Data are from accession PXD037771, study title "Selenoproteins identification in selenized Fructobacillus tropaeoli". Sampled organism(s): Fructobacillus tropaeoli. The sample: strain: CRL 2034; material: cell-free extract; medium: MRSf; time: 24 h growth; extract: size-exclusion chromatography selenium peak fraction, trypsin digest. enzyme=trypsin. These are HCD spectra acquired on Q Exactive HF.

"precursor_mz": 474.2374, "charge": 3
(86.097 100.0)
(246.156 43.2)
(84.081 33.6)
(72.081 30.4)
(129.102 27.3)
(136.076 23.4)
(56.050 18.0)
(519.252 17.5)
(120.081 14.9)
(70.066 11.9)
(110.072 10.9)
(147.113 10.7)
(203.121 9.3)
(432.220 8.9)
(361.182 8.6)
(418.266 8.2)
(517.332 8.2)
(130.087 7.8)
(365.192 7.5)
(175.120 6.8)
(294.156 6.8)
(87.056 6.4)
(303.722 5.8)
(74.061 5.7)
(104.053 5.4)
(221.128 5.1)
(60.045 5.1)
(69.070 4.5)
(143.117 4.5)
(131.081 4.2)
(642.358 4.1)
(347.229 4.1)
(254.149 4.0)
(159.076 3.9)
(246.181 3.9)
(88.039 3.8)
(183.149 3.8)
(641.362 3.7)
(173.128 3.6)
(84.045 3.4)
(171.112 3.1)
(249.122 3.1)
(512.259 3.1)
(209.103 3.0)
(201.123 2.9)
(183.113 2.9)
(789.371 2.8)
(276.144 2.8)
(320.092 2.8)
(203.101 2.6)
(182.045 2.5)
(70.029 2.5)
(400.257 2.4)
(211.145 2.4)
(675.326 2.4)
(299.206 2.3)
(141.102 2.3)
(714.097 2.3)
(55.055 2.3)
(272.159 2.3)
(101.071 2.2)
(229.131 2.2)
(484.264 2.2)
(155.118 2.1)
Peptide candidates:
#1 GVHAFYNLSADAR: 0.99
Mods: none | Calculated monoisotopic mass: 1419.6895 Da | Mass error: +0.6 ppm | Intensity explained: 65% | Bond coverage: 10 of 12 | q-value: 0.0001 | From protein: Enolase (eno, A0A3F3HFR4) | Protein's organism: Fructobacillus tropaeoli
Annotation: 86.097 is imm. L/I, 246.156 is y2, 72.081 is imm. V, 129.102 is a2, 136.076 is imm. Y, 519.252 is y5, 120.081 is imm. F, 110.072 is imm. H, 432.220 is y4, 361.182 is y3, 365.192 is b4, 175.120 is y1, 294.156 is b3, 87.056 is imm. N, 60.045 is imm. S, 131.081 is int. SA-CO, 254.149 is int. LSA-H2O, 159.076 is int. SA, 88.039 is imm. D, 173.128 is int. LS-CO, 512.259 is b5, 209.103 is int. HA, 201.123 is int. LS, 183.113 is int. LS-H2O, 789.371 is b7, 276.144 is b3-H2O, 675.326 is b6, 272.159 is int. LSA, 229.131 is y2-NH3, 484.264 is a5